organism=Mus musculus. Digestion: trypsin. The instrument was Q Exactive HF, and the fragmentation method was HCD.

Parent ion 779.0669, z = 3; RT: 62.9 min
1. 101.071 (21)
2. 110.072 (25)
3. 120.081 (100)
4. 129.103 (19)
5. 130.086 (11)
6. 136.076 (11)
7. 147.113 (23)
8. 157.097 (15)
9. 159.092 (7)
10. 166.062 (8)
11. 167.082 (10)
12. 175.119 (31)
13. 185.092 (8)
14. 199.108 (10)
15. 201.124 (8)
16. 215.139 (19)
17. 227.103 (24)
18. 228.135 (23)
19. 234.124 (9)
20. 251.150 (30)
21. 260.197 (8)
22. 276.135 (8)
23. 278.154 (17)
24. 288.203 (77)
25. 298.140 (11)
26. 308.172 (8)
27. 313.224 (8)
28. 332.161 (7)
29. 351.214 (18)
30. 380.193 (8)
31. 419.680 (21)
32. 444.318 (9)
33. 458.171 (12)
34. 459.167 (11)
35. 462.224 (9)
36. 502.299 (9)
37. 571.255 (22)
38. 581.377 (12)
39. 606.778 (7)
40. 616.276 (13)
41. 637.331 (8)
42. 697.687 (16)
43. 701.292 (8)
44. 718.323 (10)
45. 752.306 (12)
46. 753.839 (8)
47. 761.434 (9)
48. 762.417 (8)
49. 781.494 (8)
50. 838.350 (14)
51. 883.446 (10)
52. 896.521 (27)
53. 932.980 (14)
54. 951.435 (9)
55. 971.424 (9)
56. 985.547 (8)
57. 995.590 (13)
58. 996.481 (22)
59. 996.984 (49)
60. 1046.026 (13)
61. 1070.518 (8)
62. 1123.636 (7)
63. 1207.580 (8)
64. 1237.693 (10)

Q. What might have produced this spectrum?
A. LHGC[Trioxidation]LEHLFNQVDSIHALLK
Estimated probability: 0.90
Alternative assignments: -

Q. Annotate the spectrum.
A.
101.07 immonium Q
110.07 immonium H
120.08 immonium F
129.10 y1-H2O+
130.09 y1-NH3+
147.11 y1+
251.15 b2+
260.20 y2+
308.17 b3+
380.19 int. LEH
419.68 b7++
444.32 y4+
459.17 b4+
581.38 y5+
606.78 b10++
701.29 b6+
781.49 y7+
838.35 b7+
896.52 y8+
951.44 b8+
995.59 y9+
1237.69 y11+

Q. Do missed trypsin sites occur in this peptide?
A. The peptide contains none.

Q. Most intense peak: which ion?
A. The m/z 120.081 peak is immonium F, meaning the immonium ion of phenylalanine.

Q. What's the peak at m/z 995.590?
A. It is y9+ at m/z 995.590: the last 9 residues (VDSIHALLK), charge 1+.

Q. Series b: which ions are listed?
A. b2, b3, b4, b6, b7, b8 and b10.